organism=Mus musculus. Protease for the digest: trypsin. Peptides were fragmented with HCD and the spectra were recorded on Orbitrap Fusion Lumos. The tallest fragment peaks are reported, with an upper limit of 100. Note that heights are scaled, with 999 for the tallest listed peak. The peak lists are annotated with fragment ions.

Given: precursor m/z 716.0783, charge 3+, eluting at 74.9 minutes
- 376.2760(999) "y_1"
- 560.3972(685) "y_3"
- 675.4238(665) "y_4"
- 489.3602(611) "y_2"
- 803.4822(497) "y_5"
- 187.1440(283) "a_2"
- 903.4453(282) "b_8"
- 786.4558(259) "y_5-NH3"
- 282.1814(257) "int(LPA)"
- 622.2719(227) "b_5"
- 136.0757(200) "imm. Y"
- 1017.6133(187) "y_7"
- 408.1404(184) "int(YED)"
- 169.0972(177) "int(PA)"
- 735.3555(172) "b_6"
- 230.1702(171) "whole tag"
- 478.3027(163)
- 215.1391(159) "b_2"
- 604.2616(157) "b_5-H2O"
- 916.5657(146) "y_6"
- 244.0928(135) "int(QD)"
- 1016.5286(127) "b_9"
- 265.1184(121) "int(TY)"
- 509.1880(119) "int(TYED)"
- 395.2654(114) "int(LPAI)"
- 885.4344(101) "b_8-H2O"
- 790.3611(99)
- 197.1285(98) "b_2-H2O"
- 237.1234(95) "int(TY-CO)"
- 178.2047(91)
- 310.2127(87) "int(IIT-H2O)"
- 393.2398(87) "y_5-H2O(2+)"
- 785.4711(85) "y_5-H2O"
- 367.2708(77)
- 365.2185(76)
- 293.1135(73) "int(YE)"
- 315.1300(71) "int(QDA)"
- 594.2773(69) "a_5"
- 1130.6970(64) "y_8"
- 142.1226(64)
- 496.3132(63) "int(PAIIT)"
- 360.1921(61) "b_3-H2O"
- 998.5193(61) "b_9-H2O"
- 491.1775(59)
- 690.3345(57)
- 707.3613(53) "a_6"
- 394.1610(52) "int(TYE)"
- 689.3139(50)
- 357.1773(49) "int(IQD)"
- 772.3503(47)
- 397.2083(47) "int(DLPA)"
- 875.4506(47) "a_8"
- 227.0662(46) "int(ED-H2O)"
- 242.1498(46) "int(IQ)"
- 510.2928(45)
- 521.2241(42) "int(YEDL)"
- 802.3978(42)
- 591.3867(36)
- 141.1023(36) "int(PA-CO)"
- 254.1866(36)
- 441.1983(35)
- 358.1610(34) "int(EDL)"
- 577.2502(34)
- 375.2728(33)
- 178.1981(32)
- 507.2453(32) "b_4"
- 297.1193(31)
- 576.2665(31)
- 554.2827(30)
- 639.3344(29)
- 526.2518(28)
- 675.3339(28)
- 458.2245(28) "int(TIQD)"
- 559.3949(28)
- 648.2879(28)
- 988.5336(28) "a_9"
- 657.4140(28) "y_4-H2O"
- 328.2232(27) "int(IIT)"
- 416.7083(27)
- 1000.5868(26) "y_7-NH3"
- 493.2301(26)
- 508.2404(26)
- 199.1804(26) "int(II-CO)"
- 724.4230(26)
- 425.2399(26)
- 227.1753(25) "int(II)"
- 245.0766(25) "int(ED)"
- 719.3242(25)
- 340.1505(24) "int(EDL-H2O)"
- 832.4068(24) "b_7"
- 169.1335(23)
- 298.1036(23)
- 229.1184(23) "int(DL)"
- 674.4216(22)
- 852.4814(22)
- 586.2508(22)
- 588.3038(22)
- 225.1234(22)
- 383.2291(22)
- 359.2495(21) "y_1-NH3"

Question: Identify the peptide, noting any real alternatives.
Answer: {"ITYEDLPAIITIQDAIK(+229.16)": "99%"}

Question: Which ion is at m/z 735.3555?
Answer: m/z 735.3555 is identified as b_6, representing the first 6 residues (ITYEDL), charge 1+.

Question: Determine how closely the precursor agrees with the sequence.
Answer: Against the calculated m/z of 716.0785, the error is -0.2 ppm.

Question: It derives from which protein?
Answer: Xanthine dehydrogenase/oxidase (Xdh, Q00519), residues 690 to 706.

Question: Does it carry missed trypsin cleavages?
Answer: Missed cleavages: none.